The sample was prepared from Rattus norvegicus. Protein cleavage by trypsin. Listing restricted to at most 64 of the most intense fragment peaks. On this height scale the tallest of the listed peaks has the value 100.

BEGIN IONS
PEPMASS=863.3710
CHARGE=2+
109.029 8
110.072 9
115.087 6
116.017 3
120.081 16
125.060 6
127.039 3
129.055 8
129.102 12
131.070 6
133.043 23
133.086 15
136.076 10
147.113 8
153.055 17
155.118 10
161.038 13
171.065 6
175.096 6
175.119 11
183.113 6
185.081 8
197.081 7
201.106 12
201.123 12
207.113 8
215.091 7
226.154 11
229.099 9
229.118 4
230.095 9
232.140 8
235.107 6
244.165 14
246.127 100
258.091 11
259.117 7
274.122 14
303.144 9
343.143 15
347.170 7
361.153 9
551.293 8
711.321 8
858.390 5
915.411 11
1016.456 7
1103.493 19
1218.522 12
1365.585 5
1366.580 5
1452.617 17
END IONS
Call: no peptide assigned
Precursor neutral mass: 1724.727 Da